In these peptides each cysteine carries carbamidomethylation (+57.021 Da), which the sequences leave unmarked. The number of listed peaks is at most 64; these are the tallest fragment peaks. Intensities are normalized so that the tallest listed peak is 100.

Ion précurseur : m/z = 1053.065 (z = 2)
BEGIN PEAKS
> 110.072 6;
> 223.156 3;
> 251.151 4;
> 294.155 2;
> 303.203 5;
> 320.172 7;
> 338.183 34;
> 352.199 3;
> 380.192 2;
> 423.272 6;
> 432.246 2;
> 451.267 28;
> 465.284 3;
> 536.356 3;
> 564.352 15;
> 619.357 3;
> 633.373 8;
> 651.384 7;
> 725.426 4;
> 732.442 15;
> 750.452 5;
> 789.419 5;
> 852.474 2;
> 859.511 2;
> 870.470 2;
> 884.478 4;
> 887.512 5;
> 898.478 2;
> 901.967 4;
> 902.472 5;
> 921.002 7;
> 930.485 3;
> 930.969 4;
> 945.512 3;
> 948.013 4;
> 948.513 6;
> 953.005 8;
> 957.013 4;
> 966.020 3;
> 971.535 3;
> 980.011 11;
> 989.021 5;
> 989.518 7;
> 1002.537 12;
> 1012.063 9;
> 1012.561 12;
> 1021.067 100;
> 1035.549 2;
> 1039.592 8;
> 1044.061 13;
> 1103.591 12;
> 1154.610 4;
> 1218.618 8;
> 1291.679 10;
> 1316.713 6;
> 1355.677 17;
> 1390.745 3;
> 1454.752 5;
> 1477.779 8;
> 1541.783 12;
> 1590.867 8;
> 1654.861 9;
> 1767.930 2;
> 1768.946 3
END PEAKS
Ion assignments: 110.072 is imm(H) | 223.156 is int HI-CO | 251.151 is int HI | 303.203 is y3 | 320.172 is b3-H2O | 338.183 is b3 | 352.199 is int THI | 423.272 is a4 | 432.246 is y4 | 451.267 is b4 | 465.284 is int THIL | 536.356 is a5 | 564.352 is b5 | 633.373 is b6-H2O | 651.384 is b6 | 725.426 is y7-CH4SO | 732.442 is b7-H2O | 750.452 is b7 | 789.419 is y7 | 852.474 is y16-CH4SO++ | 859.511 is a8 | 884.478 is y16++ | 887.512 is b8 | 901.967 is b16++ | 902.472 is b16++ iso1 | 921.002 is y17-CH4SO++ | 930.485 is b17++ | 945.512 is y8 | 953.005 is y17++ | 980.011 is b18++ | 1002.537 is b9 | 1021.067 is p-CH4SO++ | 1039.592 is y10-CH4SO | 1044.061 is p-H2O++ | 1103.591 is y10 | 1218.618 is y11 | 1291.679 is y12-CH4SO | 1316.713 is b12 | 1355.677 is y12 | 1390.745 is y13-CH4SO | 1454.752 is y13 | 1477.779 is y14-CH4SO | 1541.783 is y14 | 1590.867 is y15-CH4SO | 1654.861 is y15 | 1767.930 is y16 | 1768.946 is y16 iso1
Match: VTHILSVHDSARPM(ox)LEGVK 99%
Modified residues: oxidation on M14; Calculated mass: 2104.1099 Da; Share of listed intensity explained: 86%; Bonds covered: 14 of 18; Protein match: Dual specificity protein phosphatase 22 (DUSP22, Q9NRW4); Species: Homo sapiens; Precursor neutral mass: 2104.115 Da; Order taken from the database: V1-T2, S10-A11, P13-L15

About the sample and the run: Source species: Homo sapiens. Enzyme used for proteolysis: trypsin. MS2 fragmentation method: HCD.